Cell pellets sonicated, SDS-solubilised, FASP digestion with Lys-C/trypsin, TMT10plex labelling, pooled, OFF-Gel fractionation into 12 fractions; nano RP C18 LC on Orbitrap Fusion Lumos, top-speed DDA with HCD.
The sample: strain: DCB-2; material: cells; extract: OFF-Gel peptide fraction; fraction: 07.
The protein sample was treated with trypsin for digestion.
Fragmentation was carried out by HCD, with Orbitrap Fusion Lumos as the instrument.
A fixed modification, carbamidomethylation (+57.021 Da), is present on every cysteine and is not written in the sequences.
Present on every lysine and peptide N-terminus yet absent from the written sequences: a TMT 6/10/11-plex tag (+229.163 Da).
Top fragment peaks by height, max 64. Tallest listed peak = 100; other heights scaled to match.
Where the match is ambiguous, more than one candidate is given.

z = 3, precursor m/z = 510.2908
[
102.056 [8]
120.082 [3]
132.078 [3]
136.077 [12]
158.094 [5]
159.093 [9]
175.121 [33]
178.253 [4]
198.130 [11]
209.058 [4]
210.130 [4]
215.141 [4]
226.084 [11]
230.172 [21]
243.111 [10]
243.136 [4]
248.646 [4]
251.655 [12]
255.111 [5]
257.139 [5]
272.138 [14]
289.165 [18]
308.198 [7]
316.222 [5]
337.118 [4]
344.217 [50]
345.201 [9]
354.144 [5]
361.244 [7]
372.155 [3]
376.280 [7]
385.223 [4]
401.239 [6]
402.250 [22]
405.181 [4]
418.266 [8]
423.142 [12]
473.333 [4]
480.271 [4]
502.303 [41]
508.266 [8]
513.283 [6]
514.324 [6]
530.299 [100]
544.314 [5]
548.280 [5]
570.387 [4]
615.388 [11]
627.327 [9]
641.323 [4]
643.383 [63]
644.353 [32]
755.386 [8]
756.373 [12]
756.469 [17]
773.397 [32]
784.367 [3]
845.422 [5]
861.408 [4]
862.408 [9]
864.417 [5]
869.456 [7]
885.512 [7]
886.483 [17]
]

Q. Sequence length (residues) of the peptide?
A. It contains 10 residues.

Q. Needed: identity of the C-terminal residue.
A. Arginine, symbol R.

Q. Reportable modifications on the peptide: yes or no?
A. None to report.

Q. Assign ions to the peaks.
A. {"102.056": "Imm-E", "158.094": "y1-NH3+", "159.093": "Imm-W", "175.121": "y1+", "215.141": "int(LE-CO)", "230.172": "tag ion", "243.111": "int(NQ)", "243.136": "int(LE)", "272.138": "y2-NH3+", "289.165": "y2+", "316.222": "a1+", "344.217": "b1+", "354.144": "int(ENQ-H2O)", "372.155": "int(ENQ)", "385.223": "y3-NH3+", "402.250": "y3+", "502.303": "a2+", "513.283": "y4-NH3+", "530.299": "b2+", "615.388": "a3+", "627.327": "y5-NH3+", "643.383": "b3+", "644.353": "y5+", "755.386": "y6-H2O+", "756.373": "y6-NH3+", "756.469": "b4+", "773.397": "y6+", "869.456": "y7-NH3+", "885.512": "b5+", "886.483": "y7+"}

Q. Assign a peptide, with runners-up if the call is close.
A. NWLLENQINR
Conf.: confident, 99%

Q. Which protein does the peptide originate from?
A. Ketol-acid reductoisomerase (NADP(+)) (ilvC, B8FU98), residues 290 to 299.

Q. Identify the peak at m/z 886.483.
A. m/z 886.483 represents y7+, namely the last 7 residues (LENQINR), charge 1+.

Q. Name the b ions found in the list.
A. b1, b2, b3, b4 and b5.